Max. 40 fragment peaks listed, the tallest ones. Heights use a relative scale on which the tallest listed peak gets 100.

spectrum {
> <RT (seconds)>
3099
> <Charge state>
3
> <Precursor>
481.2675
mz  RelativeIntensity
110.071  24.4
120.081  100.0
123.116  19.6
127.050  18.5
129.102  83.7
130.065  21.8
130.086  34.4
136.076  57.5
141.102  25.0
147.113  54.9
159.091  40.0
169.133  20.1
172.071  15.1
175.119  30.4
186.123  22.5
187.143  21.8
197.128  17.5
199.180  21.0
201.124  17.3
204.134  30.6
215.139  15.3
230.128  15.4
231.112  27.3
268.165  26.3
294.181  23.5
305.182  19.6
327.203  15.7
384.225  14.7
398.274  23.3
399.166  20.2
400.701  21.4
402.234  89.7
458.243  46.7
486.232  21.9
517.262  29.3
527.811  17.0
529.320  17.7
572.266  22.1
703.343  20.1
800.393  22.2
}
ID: [Carbamidomethyl]-VKIMLPWDPTGK - 70%
Measured neutral mass: 1440.781 Da
Fragment matches:
m/z 129.102: a1+
m/z 130.086: y1-NH3+
m/z 147.113: y1+
m/z 159.091: imm W
m/z 186.123: y2-H2O+
m/z 204.134: y2+
m/z 268.165: b2-NH3+
m/z 305.182: y3+
m/z 384.225: y4-H2O+
m/z 398.274: b3+
m/z 399.166: int. PWD
m/z 400.701: y7++
m/z 402.234: y4+
m/z 517.262: y5+
m/z 529.320: b4+
m/z 703.343: y6+
m/z 800.393: y7+

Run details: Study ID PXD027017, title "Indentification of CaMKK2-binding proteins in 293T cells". Derived from Homo sapiens. Experimental condition: strain: HEK293T; material: cells; genotype: Flag empty vector; treatment: pull-down control (Flag empty vector); extract: anti-Flag immunoprecipitate. Enzymatic digestion was performed using trypsin. MS/MS on Q Exactive, fragmentation by HCD.